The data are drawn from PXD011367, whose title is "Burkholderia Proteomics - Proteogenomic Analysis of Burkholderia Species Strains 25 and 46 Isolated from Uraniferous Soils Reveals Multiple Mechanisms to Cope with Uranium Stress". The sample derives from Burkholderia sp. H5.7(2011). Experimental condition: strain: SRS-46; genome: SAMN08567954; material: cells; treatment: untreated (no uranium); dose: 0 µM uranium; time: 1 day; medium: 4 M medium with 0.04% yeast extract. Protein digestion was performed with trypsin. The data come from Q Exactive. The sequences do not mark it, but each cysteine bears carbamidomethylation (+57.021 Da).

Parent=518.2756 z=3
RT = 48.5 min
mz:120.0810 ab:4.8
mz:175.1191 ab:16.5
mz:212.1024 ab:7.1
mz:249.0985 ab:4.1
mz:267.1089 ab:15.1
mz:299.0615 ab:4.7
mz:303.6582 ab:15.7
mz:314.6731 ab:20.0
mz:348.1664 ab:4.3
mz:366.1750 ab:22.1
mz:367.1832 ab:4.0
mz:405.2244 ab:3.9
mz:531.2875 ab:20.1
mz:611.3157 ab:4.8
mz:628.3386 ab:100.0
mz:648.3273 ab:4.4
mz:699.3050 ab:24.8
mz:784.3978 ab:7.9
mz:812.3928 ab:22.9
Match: EHVFEGIIPNLER
P(correct): 0.99
Modifications: none
Calculated mass: 1551.8045 Da
Precursor mass error: +0.3 ppm
Bond coverage: 7 of 12
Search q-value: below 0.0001
Neutral mass: 1551.805 Da
Order not shown by the fragments: E1-H2, F4-G6, N10-E12
Identified fragments: y(1) 175.1191, y(4) 531.2875, y(5) 628.3386, y(5)^2 314.6731, b(2) 267.1089, b(3) 366.1750, b(6) 699.3050, b(7) 812.3928, y(5)-NH3 611.3157, b(2)-H2O 249.0985, b(3)-H2O 348.1664, a(7) 784.3978, internal PN 212.1024, imm F 120.0810